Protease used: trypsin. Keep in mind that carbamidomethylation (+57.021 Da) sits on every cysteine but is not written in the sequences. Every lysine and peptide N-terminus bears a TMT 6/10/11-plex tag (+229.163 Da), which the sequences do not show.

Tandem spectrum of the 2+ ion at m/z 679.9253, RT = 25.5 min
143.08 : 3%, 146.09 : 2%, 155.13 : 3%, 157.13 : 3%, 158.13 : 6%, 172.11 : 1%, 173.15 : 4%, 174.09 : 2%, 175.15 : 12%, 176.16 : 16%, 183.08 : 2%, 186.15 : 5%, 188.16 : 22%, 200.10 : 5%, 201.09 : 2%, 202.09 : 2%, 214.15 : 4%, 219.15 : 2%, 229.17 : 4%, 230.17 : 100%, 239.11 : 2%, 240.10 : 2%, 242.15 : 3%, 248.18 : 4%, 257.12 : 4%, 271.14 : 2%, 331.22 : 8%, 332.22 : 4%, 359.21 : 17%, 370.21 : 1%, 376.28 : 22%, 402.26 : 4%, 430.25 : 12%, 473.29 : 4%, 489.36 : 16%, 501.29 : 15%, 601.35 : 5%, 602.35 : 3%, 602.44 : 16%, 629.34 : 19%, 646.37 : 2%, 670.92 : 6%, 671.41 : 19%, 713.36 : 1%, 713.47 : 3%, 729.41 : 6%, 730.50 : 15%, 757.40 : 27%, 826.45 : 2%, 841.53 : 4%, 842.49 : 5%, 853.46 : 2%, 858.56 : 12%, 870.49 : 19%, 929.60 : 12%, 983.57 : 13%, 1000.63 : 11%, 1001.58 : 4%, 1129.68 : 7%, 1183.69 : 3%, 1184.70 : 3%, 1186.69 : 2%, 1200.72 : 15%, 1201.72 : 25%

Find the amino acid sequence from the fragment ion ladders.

Precursor m/z = 679.9253, charge = 2+, neutral mass = 1357.836 Da.

y-ion series, C-terminus onward, starting at 19.018 (water plus a proton):
y1 376.28: +357.26 = K(+229.16)
y2 489.36: +113.08 = L/I
y3 602.44: +113.08 = L/I
y4 730.50: +128.06 = Q
y5 858.56: +128.06 = Q
y6 929.60: +71.04 = A
y7 1000.63: +71.03 = A
MH+ minus the last y ion: 358.21 = E with the terminal +229.16

Start at 1.007 (a proton) and follow the b series from the N-terminus:
b1 359.21: +358.20 = E with the terminal +229.16
b2 430.25: +71.04 = A
b3 501.29: +71.04 = A
b4 629.34: +128.05 = Q
b5 757.40: +128.06 = Q
b6 870.49: +113.09 = L/I
b7 983.57: +113.08 = L/I
Going from the last b ion to the whole peptide (MH+ minus water): 357.26 = K(+229.16)

So the match is EAAQQIIK, and its mass works out to 1357.833 Da. The ladders do not distinguish L from I.

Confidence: 99%
Identified fragments:
* 376.28 = y1
* 489.36 = y2
* 602.44 = y3
* 730.50 = y4
* 858.56 = y5
* 929.60 = y6
* 1000.63 = y7
* 359.21 = b1
* 430.25 = b2
* 501.29 = b3
* 629.34 = b4
* 757.40 = b5
* 870.49 = b6
* 983.57 = b7
* 713.47 = y4-NH3
* 841.53 = y5-NH3
* 853.46 = b6-NH3
* 331.22 = a1
* 402.26 = a2
* 473.29 = a3
* 601.35 = a4
* 729.41 = a5
* 842.49 = a6
* 670.92 = parent-H2O 2+
* 671.41 = parent-NH3 2+
* 143.08 = int. AA
* 172.11 = int. AQ-CO
* 200.10 = int. AQ
* 214.15 = int. QI-CO
* 242.15 = int. QI
* 257.12 = int. QQ
* 271.14 = int. AAQ
* 370.21 = int. QQI
* 230.17 = whole tag